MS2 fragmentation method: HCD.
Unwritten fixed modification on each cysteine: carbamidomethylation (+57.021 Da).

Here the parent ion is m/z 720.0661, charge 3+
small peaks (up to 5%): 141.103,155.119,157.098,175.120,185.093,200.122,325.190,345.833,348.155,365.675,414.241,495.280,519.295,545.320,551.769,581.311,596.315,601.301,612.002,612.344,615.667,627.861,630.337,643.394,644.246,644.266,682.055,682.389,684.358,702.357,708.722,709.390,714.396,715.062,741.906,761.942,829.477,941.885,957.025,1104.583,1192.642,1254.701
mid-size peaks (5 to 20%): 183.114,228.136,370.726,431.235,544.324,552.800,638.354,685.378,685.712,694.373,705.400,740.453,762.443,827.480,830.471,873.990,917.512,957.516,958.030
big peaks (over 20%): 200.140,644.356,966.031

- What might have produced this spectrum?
  NLPSSHLRPITDSPVLGAQR, firm

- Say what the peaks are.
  {"175.120": "y1", "431.235": "y4", "544.324": "y5", "643.394": "y6", "740.453": "y7", "370.726": "y7++", "827.480": "y8", "414.241": "y8++", "705.400": "y13++", "761.942": "y14++", "830.471": "y15++", "873.990": "y16++", "917.512": "y17++", "966.031": "y18++", "644.356": "y18+++", "682.055": "y19+++", "228.136": "b2", "325.190": "b3", "957.025": "y18-H2O++", "957.516": "y18-NH3++", "200.140": "a2", "714.396": "precursor-NH3+++", "157.098": "PS-CO internal", "185.093": "PS internal", "682.389": "y19+++ M+1", "762.443": "y14++ M+1"}